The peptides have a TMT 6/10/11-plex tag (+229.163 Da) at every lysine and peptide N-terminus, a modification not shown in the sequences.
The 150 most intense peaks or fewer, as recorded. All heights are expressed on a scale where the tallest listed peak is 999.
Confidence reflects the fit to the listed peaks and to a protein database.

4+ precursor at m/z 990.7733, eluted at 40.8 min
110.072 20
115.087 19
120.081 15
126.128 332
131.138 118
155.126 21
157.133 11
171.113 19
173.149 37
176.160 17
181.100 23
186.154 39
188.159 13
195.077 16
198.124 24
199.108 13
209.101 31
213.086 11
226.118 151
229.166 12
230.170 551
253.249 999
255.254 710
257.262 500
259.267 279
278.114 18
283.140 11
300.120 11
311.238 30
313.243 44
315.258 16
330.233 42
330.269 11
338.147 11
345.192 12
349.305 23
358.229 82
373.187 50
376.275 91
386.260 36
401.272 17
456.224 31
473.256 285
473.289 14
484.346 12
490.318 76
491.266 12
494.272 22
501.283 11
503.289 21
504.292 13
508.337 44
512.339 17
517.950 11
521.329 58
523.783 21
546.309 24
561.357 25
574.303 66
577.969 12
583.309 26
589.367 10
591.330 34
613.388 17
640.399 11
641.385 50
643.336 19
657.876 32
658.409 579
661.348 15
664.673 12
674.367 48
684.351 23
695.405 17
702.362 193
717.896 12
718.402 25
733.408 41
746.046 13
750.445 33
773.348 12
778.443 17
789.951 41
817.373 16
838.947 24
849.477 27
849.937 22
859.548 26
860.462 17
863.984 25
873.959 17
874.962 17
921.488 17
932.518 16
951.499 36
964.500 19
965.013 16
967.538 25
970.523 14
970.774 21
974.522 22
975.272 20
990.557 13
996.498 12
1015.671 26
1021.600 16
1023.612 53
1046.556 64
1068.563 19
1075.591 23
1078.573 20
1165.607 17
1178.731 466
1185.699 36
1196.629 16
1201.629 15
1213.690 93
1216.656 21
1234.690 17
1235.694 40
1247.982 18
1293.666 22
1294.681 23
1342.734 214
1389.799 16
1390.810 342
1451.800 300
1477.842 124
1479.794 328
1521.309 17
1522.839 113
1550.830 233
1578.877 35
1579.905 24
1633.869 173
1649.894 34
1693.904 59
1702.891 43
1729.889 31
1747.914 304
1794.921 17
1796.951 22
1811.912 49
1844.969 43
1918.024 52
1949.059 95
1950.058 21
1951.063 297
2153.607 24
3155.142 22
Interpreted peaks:
| m/z | ion |
|---|---|
| 110.072 | imm H |
| 120.081 | imm F |
| 126.128 | reporter ion |
| 131.138 | reporter ion |
| 171.113 | PT-28 internal |
| 198.124 | QP-28 internal |
| 199.108 | PT internal |
| 213.086 | PD internal |
| 226.118 | QP internal |
| 230.170 | tag ion |
| 283.140 | QPG internal |
| 300.120 | SPD internal |
| 330.233 | a1 |
| 338.147 | EHA internal |
| 358.229 | b1 |
| 373.187 | PQF internal |
| 376.275 | y1 |
| 456.224 | b2-17 |
| 473.256 | b2 |
| 473.289 | y2-17 |
| 490.318 | y2 |
| 508.337 | y5^2 |
| 512.339 | PGK internal |
| 521.329 | YK internal |
| 546.309 | a3 |
| 561.357 | y3 |
| 574.303 | b3 |
| 640.399 | y4-18 |
| 641.385 | y4-17 |
| 658.409 | y4 |
| 674.367 | a4 |
| 684.351 | b4-18 |
| 695.405 | KEHA internal |
| 702.362 | b4 |
| 733.408 | PDYK internal |
| 778.443 | PGKEH internal |
| 789.951 | y10^2 |
| 849.477 | PGKEHA internal |
| 996.498 | b14-18^2 |
| 1015.671 | y5 |
| 1178.731 | y6 |
| 1185.699 | a7 |
| 1196.629 | y17-18^2 |
| 1201.629 | y26^3 |
| 1213.690 | b7 |
| 1342.734 | b8 |
| 1390.810 | y8 |
| 1451.800 | a9 |
| 1477.842 | y9 |
| 1479.794 | b9 |
| 1522.839 | a10 |
| 1550.830 | b10 |
| 1578.877 | y10 |
| 1633.869 | b11-64 |
| 1693.904 | y24^2 |
| 1747.914 | b12-64 |
| 1811.912 | b12 |
| 1844.969 | b13-64 |
| 1951.063 | y13 |
Peptide candidates:
1. QDTQPGKEHAM[Oxidation]NPTPQFTSPDYKPANK, probability 0.99
Mods: oxidation on M11 | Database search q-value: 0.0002 | From protein: NADPH-dependent aldehyde reductase 1 (KIW84_030484, A0A9D4XPH4) | Measured neutral mass: 3959.064 Da

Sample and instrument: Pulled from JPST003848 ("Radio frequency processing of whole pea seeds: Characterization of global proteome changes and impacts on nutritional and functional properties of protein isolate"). The sample originates from Lathyrus oleraceus subsp. oleraceus. The sample: material: seed protein isolate. The proteins were cleaved with trypsin. Mass spectrometer used: Q Exactive.